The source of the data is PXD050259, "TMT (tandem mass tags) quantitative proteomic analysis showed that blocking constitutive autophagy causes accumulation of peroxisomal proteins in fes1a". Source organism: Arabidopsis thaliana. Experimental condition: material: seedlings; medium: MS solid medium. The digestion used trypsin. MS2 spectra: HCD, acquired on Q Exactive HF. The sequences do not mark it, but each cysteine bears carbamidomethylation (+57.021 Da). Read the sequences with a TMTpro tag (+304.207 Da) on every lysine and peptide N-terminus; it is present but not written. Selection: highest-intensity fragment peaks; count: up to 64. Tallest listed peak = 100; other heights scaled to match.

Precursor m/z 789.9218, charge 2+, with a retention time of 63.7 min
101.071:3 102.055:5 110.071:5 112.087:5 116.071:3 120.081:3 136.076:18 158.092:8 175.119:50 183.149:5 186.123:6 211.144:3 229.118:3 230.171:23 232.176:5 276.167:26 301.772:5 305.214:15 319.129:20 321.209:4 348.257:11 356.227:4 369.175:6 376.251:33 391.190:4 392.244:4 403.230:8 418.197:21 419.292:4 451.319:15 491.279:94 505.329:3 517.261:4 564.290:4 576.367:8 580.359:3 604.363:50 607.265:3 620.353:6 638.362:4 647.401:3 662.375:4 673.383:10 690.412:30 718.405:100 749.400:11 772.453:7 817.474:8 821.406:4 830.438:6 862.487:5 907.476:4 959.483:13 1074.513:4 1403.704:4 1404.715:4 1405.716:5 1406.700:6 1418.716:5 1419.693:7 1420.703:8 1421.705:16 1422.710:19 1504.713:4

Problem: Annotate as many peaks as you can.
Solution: 175.119 y1 | 403.230 y3 | 830.438 y7 | 959.483 y8 | 1074.513 y9 | 392.244 b1 | 505.329 b2 | 620.353 b3 | 749.400 b4 | 862.487 b5 | 1404.715 b10 | 158.092 y1-NH3 | 102.055 immonium E | 112.087 immonium R-NH3 | 305.214 cleaved tag | 1405.716 b10 isotope

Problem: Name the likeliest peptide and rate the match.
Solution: SIDEINAELDR
Confidence in the match: near certain, 99%
Alternatives: none close